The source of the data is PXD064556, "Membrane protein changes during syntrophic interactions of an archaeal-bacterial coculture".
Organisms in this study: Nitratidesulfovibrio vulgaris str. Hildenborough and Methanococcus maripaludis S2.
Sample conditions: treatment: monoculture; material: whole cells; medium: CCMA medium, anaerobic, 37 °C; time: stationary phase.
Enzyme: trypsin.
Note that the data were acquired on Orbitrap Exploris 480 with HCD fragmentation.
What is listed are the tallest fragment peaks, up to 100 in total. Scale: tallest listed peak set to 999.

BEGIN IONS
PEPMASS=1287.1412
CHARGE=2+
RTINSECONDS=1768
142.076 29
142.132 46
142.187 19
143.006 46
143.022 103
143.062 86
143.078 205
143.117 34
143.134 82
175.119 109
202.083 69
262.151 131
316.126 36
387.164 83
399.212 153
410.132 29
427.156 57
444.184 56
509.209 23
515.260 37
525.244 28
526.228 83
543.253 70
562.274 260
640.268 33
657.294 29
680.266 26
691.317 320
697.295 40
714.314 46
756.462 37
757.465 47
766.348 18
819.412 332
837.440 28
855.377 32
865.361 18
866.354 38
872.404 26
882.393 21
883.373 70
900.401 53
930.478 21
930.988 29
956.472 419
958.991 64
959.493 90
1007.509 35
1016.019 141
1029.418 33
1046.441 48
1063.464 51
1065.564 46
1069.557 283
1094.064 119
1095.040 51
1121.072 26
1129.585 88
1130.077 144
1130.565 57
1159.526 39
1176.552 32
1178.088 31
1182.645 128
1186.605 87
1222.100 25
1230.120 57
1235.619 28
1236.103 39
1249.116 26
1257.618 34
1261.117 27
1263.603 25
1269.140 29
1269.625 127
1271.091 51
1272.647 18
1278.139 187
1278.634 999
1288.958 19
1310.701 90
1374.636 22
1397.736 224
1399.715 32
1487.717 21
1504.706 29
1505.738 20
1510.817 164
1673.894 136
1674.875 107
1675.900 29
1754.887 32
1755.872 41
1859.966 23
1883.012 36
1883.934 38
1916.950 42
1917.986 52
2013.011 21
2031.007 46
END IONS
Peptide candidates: {"NSNAGVNGWYLSQILHKEYHSR": 0.50, "NSNAGVNGWYLSQLLHKEYHSR": 0.50}
Fragment matches, taking the likeliest candidate:
175.119: y1
262.151: y2
399.212: y3
562.274: y4
691.317: y5
819.412: y6
956.472: y7
1069.557: y8
1182.645: y9
1310.701: y10
1397.736: y11
1510.817: y12
1673.894: y13
837.440: y13^2
1859.966: y14
930.478: y14^2
958.991: y15^2
2031.007: y16
1016.019: y16^2
1065.564: y17^2
1094.064: y18^2
1129.585: y19^2
1186.605: y20^2
1230.120: y21^2
202.083: b2
316.126: b3
387.164: b4
444.184: b5
543.253: b6
657.294: b7
714.314: b8
900.401: b9
1063.464: b10
1176.552: b11
1504.706: b14
1754.887: b16
2013.011: y16-18
1007.509: y16-17^2
1121.072: y19-17^2
1178.088: y20-17^2
427.156: b5-17
525.244: b6-18
526.228: b6-17
640.268: b7-17
697.295: b8-17
882.393: b9-18
883.373: b9-17
1046.441: b10-17
1159.526: b11-17
1487.717: b14-17
515.260: a6
872.404: a9
1278.139: precursor-18^2
1278.634: precursor-17^2
959.493: y15^2+i
1130.077: y19^2+i